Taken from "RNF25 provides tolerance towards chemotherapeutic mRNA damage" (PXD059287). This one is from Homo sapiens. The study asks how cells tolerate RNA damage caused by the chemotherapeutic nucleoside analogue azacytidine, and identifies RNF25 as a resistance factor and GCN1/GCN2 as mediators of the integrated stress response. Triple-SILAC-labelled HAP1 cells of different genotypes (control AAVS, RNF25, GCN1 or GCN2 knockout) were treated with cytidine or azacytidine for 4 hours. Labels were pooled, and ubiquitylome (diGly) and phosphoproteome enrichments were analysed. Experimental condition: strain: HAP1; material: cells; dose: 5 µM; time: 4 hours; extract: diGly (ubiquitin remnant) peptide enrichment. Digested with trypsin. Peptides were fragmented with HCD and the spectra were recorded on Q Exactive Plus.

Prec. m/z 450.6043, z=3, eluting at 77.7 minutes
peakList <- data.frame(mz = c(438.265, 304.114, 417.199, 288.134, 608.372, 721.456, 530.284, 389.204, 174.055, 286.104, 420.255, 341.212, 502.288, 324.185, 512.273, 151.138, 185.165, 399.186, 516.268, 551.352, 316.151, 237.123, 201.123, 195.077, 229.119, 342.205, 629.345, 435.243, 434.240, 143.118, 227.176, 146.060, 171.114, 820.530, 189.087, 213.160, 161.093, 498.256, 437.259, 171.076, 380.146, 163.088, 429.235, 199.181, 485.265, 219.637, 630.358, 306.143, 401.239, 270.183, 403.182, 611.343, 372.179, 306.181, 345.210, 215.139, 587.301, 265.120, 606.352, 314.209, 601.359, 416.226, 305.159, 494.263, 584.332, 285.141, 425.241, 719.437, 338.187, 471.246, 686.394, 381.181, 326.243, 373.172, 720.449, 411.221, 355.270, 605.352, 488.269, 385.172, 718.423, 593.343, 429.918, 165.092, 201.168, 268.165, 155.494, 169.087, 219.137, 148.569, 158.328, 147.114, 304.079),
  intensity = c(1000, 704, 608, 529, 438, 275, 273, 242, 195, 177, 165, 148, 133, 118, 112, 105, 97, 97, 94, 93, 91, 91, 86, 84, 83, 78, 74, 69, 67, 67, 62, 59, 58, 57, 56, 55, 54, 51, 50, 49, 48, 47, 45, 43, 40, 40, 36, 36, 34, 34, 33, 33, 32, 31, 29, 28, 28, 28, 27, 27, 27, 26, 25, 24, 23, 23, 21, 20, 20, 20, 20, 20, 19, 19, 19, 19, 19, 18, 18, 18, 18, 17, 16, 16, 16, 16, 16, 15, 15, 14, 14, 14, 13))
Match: TSDLIVLGLPWK[+8.0142] (secure, 99%)
Modifications: a heavy SILAC label on K12; Monoisotopic mass: 1348.7846 Da; Error: +4.8 ppm; Matched intensity: 68%; Cleavages seen: 9 of 11; Protein: TAR DNA-binding protein 43 (TARDBP, Q13148); Organism: Homo sapiens; Observed mass: 1348.791 Da
Peak labels: {"LG-CO internal": 143.118, "a2": 161.093, "b2-H2O": 171.076, "LG internal": 171.114, "IV-CO internal": 185.165, "b2": 189.087, "LI-CO internal": 199.181, "DL-CO internal": 201.123, "IV internal": 213.160, "y3++": 219.637, "LI internal": 227.176, "DL internal": 229.119, "VLG internal": 270.183, "b3-H2O": 286.104, "b3": 304.114, "SDL internal": 316.151, "y2-NH3": 324.185, "y2": 341.212, "DLI internal": 342.205, "a4": 389.204, "b4-H2O": 399.186, "b4": 417.199, "y3-H2O": 420.255, "y3": 438.265, "b5-H2O": 512.273, "b5": 530.284, "y4": 551.352, "a6": 601.359, "y5": 608.372, "b6-H2O": 611.343, "b6": 629.345, "y6": 721.456, "y7": 820.530}